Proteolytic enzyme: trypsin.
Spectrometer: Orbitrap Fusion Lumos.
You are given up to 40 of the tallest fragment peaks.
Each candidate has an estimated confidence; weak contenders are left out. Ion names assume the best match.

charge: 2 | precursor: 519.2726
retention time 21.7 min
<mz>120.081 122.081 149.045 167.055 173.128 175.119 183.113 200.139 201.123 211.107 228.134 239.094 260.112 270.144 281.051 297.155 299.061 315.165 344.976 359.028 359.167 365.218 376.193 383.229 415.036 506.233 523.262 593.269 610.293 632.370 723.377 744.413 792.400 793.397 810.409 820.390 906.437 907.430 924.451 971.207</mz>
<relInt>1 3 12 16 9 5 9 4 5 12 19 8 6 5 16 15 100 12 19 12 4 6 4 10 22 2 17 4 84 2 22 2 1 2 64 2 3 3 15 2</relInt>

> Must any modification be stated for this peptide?
Modifications to report: none.

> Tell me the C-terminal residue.
R, arginine.

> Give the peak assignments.
y1 at 175.119; y3 at 376.193; y4 at 523.262; y5 at 610.293; y6 at 723.377; y7 at 810.409; y8 at 924.451; b2 at 228.134; b3 at 315.165; y3-NH3 at 359.167; y4-NH3 at 506.233; y5-NH3 at 593.269; y7-H2O at 792.400; y8-H2O at 906.437; y8-NH3 at 907.430; b2-NH3 at 211.107; b3-H2O at 297.155; a2 at 200.139; int SI-CO at 173.128; int SI-H2O at 183.113; int SI at 201.123; imm. F at 120.081

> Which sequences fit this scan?
LNSISFSNR
Match probability: 99%